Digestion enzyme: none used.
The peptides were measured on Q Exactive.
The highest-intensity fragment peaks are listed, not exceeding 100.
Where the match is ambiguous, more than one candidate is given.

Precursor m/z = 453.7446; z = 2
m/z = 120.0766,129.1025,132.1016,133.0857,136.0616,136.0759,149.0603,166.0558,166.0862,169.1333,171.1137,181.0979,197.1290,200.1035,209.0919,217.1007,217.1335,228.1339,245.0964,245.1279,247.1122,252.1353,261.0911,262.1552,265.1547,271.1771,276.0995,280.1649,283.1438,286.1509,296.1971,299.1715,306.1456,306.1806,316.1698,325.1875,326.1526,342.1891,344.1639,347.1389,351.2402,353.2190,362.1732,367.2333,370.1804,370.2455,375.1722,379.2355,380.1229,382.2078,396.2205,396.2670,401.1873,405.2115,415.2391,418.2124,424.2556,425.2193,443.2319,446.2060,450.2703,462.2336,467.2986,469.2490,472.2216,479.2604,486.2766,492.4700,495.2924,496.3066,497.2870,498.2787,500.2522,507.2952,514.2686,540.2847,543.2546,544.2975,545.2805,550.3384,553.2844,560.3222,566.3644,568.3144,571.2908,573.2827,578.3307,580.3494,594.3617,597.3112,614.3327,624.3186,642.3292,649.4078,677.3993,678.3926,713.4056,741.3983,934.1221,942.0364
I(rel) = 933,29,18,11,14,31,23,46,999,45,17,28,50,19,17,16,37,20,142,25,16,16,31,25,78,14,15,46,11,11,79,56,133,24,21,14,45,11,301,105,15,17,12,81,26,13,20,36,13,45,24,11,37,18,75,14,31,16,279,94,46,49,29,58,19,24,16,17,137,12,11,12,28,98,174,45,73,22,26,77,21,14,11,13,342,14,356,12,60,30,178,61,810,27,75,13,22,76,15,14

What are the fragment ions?
y1 166.0862, b7 642.3292, b7-CH4SO 578.3307, b6 571.2908, b3 344.1639, b4 443.2319, a7 614.3327, b5 514.2686, b2 245.0964, internal PVVAGA 495.2924, b6-CH4SO 507.2952, internal PVVA 367.2333, internal PVV 296.1971, y2 265.1547, b8 741.3983, a4 415.2391, b8-CH4SO 677.3993, b7-H2O 624.3186, internal VAGA 299.1715, internal PV 197.1290, b5-CH4SO 450.2703, b3-CH4SO 280.1649, b3-H2O 326.1526, internal PV-CO 169.1333, b4-CH4SO 379.2355, internal PVVAG 424.2556, b2-CH4SO 181.0979, a8 713.4056, b6-H2O 553.2844, a3 316.1698, internal VAG 228.1339, internal AGA 200.1035, internal VA 171.1137, a2 217.1007, b4-H2O 425.2193, a5 486.2766

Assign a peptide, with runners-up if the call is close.
M[Oxidation]PVVAGAVF
Estimated probability: 99%
Not ruled out: nothing close

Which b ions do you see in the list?
b2, b3, b4, b5, b6, b7 and b8.

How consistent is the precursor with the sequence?
With a calculated m/z of 453.7413, the error comes to +7.2 ppm.

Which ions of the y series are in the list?
y1 and y2.